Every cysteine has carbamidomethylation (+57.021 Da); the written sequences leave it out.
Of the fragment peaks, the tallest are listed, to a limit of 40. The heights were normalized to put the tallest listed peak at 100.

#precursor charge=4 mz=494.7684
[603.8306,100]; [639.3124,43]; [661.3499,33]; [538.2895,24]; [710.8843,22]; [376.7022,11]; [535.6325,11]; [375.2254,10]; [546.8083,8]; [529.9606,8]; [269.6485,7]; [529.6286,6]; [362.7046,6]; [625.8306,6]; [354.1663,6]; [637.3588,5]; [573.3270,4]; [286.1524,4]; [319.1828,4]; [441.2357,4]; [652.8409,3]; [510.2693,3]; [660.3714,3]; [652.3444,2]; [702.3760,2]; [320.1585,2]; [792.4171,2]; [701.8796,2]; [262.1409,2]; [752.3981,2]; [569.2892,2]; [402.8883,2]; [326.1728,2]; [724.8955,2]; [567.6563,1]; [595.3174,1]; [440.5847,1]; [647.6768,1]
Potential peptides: {"EELRELNDRLAVYIDK": "99%"}
Calculated mass: 1975.0375 Da; Precursor mass error: +3.6 ppm; Explained intensity: 89%; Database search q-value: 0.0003; Source protein: Lamin-B1 (Lmnb1, P14733); Taxon: Mus musculus; Measured neutral mass: 1975.044 Da
Fragment annotation: 262.1409 y(2); 375.2254 y(3); 538.2895 y(4); 269.6485 y(4)²⁺; 637.3588 y(5); 319.1828 y(5)²⁺; 546.8083 y(9)²⁺; 603.8306 y(10)²⁺; 402.8883 y(10)³⁺; 660.3714 y(11)²⁺; 440.5847 y(11)³⁺; 724.8955 y(12)²⁺; 535.6325 y(13)³⁺; 573.3270 y(14)³⁺; 595.3174 y(10)-NH3²⁺; 354.1663 b(3)-H2O; 510.2693 b(4)-H2O; 639.3124 b(5)-H2O; 320.1585 b(5)-H2O²⁺; 752.3981 b(6)-H2O; 376.7022 b(6)-H2O²⁺; 569.2892 b(9)-H2O²⁺; 625.8306 b(10)-H2O²⁺; 661.3499 b(11)-H2O²⁺; 710.8843 b(12)-H2O²⁺; 792.4171 b(13)-H2O²⁺; 286.1524 internal RE

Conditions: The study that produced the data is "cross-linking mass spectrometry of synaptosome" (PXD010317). Species: Mus musculus. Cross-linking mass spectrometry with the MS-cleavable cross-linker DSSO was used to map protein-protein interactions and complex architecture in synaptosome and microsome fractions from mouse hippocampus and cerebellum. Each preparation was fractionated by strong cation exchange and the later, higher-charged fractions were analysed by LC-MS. Recorded for this sample: run type: fraction series; strain: C57BL/6; material: cerebellum; extract: synaptosome fraction; treatment: DSSO cross-linking; fraction: SCX fraction 19. enzyme=trypsin. The spectra come from LTQ Orbitrap Elite, and fragmentation was by CID.